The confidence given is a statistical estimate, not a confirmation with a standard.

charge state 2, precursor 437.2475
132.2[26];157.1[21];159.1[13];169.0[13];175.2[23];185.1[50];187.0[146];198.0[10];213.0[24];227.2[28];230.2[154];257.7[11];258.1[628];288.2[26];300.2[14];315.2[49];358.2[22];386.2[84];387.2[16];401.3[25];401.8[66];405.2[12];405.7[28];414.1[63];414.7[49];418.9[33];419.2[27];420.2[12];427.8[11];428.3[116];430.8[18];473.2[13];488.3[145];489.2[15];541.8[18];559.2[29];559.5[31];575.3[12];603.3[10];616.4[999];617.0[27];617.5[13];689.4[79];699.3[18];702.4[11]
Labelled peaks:
- y6, 616.4
- b2, 258.1
- a2, 230.2
- y4, 488.3
- p-H2O 2+, 428.3
- b4, 386.2
- y7 2+, 401.8
- b3, 315.2
- y2, 288.2
- y3, 401.3
- y1, 175.2
- a4, 358.2
- y1-H2O, 157.1
- b4 M+1, 387.2
- y4 M+1, 489.2
Top candidate: AWGASLLR
Probability: 99%
PTMs: none; Formula: C40H64N12O10; Calculated mass: 872.4868 Da; Bonds covered: 7 of 7; From protein: Mitochondrial carrier protein (AB1Y20_016500, A0AB34IDY3); Order not fixed by the main ion series: none

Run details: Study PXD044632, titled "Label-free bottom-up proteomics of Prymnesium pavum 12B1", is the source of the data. The analysed material came from Prymnesium parvum. Sample conditions: strain: 12B1; material: lyophilized cell pellet; extract: tryptic peptides (urea/SDS lysate). Digestion was done with trypsin. These are CID spectra acquired on Orbitrap Fusion. Low-resolution MS/MS; allow 0.5 m/z on fragment masses.